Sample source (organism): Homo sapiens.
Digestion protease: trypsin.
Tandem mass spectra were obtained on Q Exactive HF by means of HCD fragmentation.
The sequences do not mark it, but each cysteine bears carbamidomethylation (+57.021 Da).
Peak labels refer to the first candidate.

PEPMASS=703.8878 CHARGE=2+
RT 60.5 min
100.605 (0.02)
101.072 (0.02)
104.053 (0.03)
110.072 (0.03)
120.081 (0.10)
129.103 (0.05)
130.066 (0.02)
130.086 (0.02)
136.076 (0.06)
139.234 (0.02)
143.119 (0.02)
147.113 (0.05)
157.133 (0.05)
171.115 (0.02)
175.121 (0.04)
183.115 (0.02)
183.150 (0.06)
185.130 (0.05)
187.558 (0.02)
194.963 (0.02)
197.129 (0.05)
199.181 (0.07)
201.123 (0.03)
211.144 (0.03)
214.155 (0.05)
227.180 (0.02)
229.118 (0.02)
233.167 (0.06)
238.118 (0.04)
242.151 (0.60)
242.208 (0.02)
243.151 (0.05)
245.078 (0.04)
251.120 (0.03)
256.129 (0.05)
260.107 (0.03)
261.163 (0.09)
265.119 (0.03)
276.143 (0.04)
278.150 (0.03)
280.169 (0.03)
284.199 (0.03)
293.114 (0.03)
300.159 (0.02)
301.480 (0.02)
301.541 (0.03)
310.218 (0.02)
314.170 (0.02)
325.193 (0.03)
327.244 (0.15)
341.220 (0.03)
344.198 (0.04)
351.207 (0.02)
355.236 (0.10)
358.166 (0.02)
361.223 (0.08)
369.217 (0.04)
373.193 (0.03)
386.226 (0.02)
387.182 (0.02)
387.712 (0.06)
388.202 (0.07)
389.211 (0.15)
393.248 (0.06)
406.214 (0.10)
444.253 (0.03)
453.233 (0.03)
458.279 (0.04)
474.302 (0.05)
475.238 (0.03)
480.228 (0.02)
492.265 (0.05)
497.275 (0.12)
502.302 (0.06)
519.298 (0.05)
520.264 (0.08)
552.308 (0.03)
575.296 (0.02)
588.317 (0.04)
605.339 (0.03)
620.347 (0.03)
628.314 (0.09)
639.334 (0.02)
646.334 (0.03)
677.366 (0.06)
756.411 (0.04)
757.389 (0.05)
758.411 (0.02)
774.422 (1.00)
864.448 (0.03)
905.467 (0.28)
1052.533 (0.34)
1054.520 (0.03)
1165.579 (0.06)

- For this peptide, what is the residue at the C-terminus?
  Lysine, K.

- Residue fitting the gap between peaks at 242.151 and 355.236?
  They sit 113.085 apart, and that matches leucine or isoleucine (L/I) (residue mass 113.084).

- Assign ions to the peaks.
  147.113 y1 +K | 406.214 y3 +QM | 519.298 y4 +I | 620.347 y5 +T | 677.366 y6 +G | 774.422 y7 +P | 387.712 y7++ | 905.467 y8 +M | 453.233 y8++ | 1052.533 y9 +F | 242.151 b3 +AGL | 355.236 b4 +I | 502.302 b5 +F | 129.103 y1-H2O | 130.086 y1-NH3 | 388.202 y3-H2O | 756.411 y7-H2O | 757.389 y7-NH3 | 101.072 a2 | 214.155 a3 | 327.244 a4 | 143.119 internal-GL-CO | 171.115 internal-GL | 233.167 internal-IF-CO | 238.118 internal-PGT-H2O | 256.129 internal-PGT | 260.107 internal-QM | 261.163 internal-IF | 284.199 internal-GLI | 369.217 internal-PGTI | 373.193 internal-IQM | 497.275 internal-PGTIQ | 628.314 internal-PGTIQM | 104.053 imm M | 120.081 imm F

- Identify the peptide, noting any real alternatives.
  AGLIFMPGTIQMK
How sure: 0.99
Other contenders: none close

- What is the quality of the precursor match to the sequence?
  m/z (calc) = 703.8804; error = +10.6 ppm.

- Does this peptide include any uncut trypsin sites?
  Missed sites: 0.

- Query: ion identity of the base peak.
  The identity of the m/z 774.422 peak is y7: the last 7 residues (PGTIQMK), charge 1+.

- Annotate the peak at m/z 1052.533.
  You are looking at y9 at m/z 1052.533, which corresponds to the last 9 residues (FMPGTIQMK), charge 1+.